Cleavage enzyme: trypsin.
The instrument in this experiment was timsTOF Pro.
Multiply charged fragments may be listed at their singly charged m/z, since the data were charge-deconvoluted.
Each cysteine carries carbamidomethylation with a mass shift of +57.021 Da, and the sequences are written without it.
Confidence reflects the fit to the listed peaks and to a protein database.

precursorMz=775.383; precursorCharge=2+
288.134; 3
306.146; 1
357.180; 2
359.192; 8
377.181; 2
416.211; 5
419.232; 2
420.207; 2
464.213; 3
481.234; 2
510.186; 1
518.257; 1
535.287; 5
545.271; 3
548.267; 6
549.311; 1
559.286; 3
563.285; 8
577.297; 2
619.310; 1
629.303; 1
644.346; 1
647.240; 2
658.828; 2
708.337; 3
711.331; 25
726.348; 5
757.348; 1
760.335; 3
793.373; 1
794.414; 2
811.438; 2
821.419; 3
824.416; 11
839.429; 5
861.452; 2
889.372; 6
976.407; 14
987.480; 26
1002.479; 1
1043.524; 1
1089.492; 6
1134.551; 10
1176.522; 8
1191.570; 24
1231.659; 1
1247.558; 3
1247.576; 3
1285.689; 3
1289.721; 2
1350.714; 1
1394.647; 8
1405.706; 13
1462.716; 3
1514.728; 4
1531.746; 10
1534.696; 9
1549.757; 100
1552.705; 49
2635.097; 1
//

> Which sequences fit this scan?
SGK(+86.04)GFYIYQEGSK
Posterior probability: 90%

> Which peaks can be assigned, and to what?
- 359.192: b3
- 416.211: b4
- 419.232: internal-K(+86.04)GF
- 420.207: y4
- 535.287: a5
- 545.271: b5-18
- 548.267: y5
- 563.285: b5
- 708.337: b6-18
- 711.331: y6
- 726.348: b6
- 811.438: a7
- 821.419: b7-18
- 824.416: y7
- 839.429: b7
- 987.480: y8
- 1002.479: b8
- 1134.551: y9
- 1191.570: y10
- 1405.706: y11
- 1462.716: y12
- 1549.757: precursor

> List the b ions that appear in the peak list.
b3, b4, b5, b6, b7 and b8.

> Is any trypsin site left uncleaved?
The peptide contains none.